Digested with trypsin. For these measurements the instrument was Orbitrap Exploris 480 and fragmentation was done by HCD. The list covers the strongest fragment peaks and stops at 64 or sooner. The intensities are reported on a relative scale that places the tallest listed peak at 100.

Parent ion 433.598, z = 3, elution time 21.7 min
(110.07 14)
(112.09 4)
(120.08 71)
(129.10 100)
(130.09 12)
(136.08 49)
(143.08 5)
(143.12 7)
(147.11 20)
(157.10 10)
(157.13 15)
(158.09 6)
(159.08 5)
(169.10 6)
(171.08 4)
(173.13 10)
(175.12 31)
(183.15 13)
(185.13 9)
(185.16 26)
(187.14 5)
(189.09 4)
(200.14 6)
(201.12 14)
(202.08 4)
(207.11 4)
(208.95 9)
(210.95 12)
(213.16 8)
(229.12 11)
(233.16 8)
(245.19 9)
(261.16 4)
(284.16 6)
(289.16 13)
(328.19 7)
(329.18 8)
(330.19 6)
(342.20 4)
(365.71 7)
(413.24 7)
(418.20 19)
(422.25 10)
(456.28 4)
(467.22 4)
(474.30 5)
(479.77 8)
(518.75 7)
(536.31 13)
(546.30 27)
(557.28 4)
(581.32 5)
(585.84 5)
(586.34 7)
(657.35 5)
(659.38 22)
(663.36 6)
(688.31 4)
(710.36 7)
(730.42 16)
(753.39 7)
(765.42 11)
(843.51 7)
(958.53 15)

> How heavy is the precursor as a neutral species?
From (m/z − 1.00728) × 3 we get 1297.772 Da.

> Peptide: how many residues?
11 residues long.

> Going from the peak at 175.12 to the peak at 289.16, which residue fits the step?
The interval measures 114.04 and matches asparagine (N), residue mass 114.04.

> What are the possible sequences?
KVIDLALKENR (confidence 0.99)

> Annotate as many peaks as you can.
112.09: imm. R-NH3
158.09: y1-NH3
175.12: y1
289.16: y2
328.19: internal VID
330.19: y5²⁺
342.20: internal IDL
365.71: y6²⁺
413.24: internal IDLA
418.20: y3
422.25: y7²⁺
456.28: b4
479.77: y8²⁺
536.31: y9²⁺
546.30: y4
585.84: y10²⁺
586.34: y10²⁺ 13C
659.38: y5
730.42: y6
843.51: y7
958.53: y8

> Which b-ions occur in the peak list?
b4.

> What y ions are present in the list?
y1, y2, y3, y4, y5, y6, y7, y8, y9 and y10.

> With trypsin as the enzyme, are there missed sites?
The count is 2, after K1 and K8.

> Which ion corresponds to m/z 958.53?
The ion y8 accounts for m/z 958.53: the last 8 residues (DLALKENR), charge 1+.